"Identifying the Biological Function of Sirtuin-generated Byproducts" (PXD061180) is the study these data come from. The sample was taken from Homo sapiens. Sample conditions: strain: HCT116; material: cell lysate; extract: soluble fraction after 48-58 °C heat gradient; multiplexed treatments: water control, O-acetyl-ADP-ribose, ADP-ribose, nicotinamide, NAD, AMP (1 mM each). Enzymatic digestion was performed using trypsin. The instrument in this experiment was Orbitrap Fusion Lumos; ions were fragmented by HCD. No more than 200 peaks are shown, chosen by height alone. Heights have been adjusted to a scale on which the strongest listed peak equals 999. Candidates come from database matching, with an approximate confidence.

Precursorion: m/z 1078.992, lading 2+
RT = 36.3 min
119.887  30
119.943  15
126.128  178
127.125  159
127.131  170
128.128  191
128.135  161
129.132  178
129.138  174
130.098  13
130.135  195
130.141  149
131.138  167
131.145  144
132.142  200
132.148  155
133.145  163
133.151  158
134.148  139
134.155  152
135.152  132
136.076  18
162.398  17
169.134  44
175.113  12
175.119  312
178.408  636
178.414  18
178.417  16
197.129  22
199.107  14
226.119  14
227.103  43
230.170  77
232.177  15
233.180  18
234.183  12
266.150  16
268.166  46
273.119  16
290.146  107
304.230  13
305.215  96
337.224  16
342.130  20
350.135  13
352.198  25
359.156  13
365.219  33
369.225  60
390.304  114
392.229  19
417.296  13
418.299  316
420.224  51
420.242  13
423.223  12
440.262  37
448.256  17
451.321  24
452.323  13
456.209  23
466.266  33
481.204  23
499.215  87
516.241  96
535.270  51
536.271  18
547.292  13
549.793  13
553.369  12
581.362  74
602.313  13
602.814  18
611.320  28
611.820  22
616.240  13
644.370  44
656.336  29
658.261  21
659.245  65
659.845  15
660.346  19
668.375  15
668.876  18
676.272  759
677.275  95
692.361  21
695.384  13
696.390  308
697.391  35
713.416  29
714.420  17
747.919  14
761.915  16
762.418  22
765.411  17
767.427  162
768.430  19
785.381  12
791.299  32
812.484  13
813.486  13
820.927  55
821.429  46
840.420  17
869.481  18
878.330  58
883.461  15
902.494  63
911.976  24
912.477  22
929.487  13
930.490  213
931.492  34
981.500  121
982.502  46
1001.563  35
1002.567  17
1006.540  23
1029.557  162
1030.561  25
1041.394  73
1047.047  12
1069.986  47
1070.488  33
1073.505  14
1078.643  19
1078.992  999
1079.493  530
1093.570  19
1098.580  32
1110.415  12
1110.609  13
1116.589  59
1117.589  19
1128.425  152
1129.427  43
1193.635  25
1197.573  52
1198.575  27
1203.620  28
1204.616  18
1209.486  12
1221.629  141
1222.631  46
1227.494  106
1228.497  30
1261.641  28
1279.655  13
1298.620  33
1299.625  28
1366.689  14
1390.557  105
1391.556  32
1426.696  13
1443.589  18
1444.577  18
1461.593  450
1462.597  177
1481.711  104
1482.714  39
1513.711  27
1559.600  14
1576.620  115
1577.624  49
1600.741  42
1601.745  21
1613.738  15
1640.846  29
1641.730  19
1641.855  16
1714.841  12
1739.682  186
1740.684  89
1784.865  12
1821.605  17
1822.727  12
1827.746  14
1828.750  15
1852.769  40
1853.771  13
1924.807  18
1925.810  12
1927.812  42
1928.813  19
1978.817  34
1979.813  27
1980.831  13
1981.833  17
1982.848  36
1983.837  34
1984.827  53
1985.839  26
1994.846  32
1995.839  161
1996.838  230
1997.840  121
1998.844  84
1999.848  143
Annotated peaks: y1 +R = 175.119, y2 +D = 290.146, y4 +PE = 516.241, y5 +C[Carbamidomethyl] = 676.272, y6 +D = 791.299, y7 +S = 878.330, y8 +Y = 1041.394, y9 +S = 1128.425, y10 +V = 1227.494, y11 +Y = 1390.557, y12 +A = 1461.593, y13 +D = 1576.620, y14 +Y = 1739.682, b1 +[TMTpro]-L = 418.299, b2 +Y = 581.362, b3 +D = 696.390, b4 +A = 767.427, b5 +Y = 930.490, b6 +V = 1029.557, b7 +S = 1116.589, b8 +Y = 1279.655, b9 +S = 1366.689, b10 +D = 1481.711, b11 +C[Carbamidomethyl] = 1641.730, b14 +PED = 1982.848, y2-NH3 = 273.119, y4-NH3 = 499.215, y5-H2O = 658.261, y5-NH3 = 659.245, y9-H2O = 1110.415, y10-H2O = 1209.486, y12-H2O = 1443.589, y13-NH3 = 1559.600, b7-H2O = 1098.580, b8-H2O = 1261.641, a1 = 390.304, a2 = 553.369, a5 = 902.494, a6 = 1001.563, a11 = 1613.738, precursor-H2O++ = 1069.986, precursor++ = 1078.992, internal PE-CO = 199.107, internal PE = 227.103, internal PED = 342.130, internal YDA = 350.135, immonium Y = 136.076, whole tag = 305.215, tag reporter = 126.128, tag reporter = 127.125, tag reporter = 127.131, tag reporter = 128.128, tag reporter = 128.135, tag reporter = 129.132, tag reporter = 129.138, tag reporter = 130.135, tag reporter = 130.141, tag reporter = 131.138, tag reporter = 131.145, tag reporter = 132.142, tag reporter = 132.148, tag reporter = 133.145, tag reporter = 133.151, tag reporter = 134.148, tag reporter = 134.155, tag reporter = 135.152, y5 13C = 677.275, b3 13C = 697.391, b4 13C = 768.430, b5 13C = 931.492, a6 13C = 1002.567, b6 13C = 1030.561, precursor-H2O++ 13C = 1070.488, precursor++ 13C = 1079.493, b7 13C = 1117.589, y9 13C = 1129.427, y10 13C = 1228.497, y11 13C = 1391.556, y12 13C = 1462.597, b10 13C = 1482.714, y13 13C = 1577.624, y14 13C = 1740.684, b14 13C = 1983.837, b14 13C2 = 1984.827, b14 13C3 = 1985.839
Best candidate: [TMTpro]-LYDAYVSYSDC[Carbamidomethyl]PEDR (99%)
Modified residues: a TMTpro tag on the N-terminus and carbamidomethylation on C11 | Molecular formula: C88[13C]7H138N20[15N]2O33S | Calculated mass: 2155.9693 Da | Intensity explained: 71% | Bond coverage: 13 of 14 | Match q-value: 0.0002 | Taxon: Homo sapiens | Stretches of unproven order: P12-E13